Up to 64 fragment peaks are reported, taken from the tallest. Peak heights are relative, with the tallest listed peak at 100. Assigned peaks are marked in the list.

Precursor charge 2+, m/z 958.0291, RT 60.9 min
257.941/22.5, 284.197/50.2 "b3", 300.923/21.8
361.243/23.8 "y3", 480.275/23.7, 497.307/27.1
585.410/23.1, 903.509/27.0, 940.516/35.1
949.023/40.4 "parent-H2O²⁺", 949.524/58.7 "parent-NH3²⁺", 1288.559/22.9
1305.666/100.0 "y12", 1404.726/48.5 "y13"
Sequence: IGLLNVGTEDKKGNDLTK (highly likely)
Mods: none; Calculated mass: 1914.0422 Da; Precursor mass error: +0.8 ppm; Share of listed intensity explained: 61%; Bonds covered: 4 of 17; Protein match: Phosphate acyltransferase (plsX, A0ABM5LW59); Species: Bacillus atrophaeus; Observed mass: 1914.044 Da; Residues the ladder does not order: I1-L3, L4-N5, G7-D15, L16-K18

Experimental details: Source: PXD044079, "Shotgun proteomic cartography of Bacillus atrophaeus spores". Origin (species): Bacillus atrophaeus ATCC 9372. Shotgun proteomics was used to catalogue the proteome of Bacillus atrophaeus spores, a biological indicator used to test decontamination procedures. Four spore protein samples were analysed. Experimental condition: strain: ATCC 9372; material: spores; extract: SDS-PAGE single band, trypsin digest. Protein cleavage by trypsin. Acquisition instrument: Q Exactive HF.